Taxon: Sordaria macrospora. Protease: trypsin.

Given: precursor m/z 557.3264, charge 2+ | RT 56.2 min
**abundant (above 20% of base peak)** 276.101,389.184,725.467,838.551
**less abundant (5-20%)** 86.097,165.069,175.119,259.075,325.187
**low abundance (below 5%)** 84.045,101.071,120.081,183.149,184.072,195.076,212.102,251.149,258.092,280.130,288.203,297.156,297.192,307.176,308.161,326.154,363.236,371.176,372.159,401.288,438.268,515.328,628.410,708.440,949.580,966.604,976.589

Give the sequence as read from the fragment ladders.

The 2+ precursor at m/z 557.3264 corresponds to a neutral mass of 1112.638 Da.

y fragments, read from the C-terminus, starting with one water and one proton (19.018):
y1 175.119: +156.101 = R
y2 288.203: +113.084 = L/I
y3 401.288: +113.085 = L/I
y4 515.328: +114.040 = N
y5 628.410: +113.082 = L/I
y6 725.467: +97.057 = P
y7 838.551: +113.084 = L/I
y8 966.604: +128.053 = Q
From the last y ion to the whole peptide (MH+): 147.04 = M(+15.99)

b series, N-terminal residue first, counted from a proton (1.007):
b2 276.101: +275.094 = perhaps M(+15.99) + Q (order unknown)
b3 389.184: +113.083 = L/I

The matched sequence, M(ox)QLPLNIIR, has a theoretical mass of 1112.638 Da. The steps do not tell L from I, so the letters chosen there are not shown by the ladders.

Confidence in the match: 0.99
Peak identities: 84.045 imm Q-NH3; 86.097 imm L/I; 101.071 imm Q; 175.119 y1; 212.102 b2-CH4SO; 258.092 b2-H2O; 259.075 b2-NH3; 276.101 b2; 288.203 y2; 325.187 b3-CH4SO; 363.236 y6++; 371.176 b3-H2O; 372.159 b3-NH3; 389.184 b3; 401.288 y3; 438.268 internal LPLN; 515.328 y4; 628.410 y5; 708.440 y6-NH3; 725.467 y6; 838.551 y7; 949.580 y8-NH3; 966.604 y8